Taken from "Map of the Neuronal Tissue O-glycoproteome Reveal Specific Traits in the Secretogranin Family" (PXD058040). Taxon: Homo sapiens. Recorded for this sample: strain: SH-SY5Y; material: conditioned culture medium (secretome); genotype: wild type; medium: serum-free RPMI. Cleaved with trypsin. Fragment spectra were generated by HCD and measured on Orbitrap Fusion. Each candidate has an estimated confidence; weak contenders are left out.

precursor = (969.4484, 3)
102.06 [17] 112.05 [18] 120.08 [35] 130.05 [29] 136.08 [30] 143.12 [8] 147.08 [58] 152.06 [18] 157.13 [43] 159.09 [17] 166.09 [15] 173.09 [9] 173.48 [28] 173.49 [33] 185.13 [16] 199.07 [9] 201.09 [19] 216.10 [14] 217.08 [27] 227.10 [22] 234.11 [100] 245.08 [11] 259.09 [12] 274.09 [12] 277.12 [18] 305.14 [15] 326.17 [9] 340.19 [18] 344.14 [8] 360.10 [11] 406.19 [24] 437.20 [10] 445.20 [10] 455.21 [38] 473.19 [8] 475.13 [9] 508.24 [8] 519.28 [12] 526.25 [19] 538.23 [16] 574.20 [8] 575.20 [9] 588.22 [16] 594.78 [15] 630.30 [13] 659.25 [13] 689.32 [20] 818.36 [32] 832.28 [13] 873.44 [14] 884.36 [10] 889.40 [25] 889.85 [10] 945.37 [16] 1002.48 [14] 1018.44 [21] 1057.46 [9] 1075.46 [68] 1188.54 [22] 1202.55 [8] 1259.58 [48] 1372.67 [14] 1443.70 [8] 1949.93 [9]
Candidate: AIPELDAYEAEGLALDDEDVEELTASQ (0.85); or none of these (0.15)
Mods: none
Calculated monoisotopic mass: 2905.3240 Da
Matched intensity: 49%
Backbone bonds with an ion: 12 of 26
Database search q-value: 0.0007
Species: Homo sapiens
Stretches of unproven order: A1-I2, P3-Y8, A10-E11, L15-E22
Explained peaks: 102.06: immonium E, 130.05: y1-NH3, 136.08: immonium Y, 147.08: y1, 157.13: a2, 185.13: b2, 216.10: y2-H2O, 217.08: y2-NH3, 234.11: y2, 305.14: y3, 340.19: int IPE, 344.14: int LDD, 360.10: int DDE, 406.19: y4, 455.21: int PELD, 473.19: int LDDE, 475.13: int DDED, 519.28: y5, 526.25: int PELDA, 689.32: int PELDAY, 873.44: b8, 1002.48: b9, 1202.55: b11, 1259.58: b12, 1372.67: b13, 1443.70: b14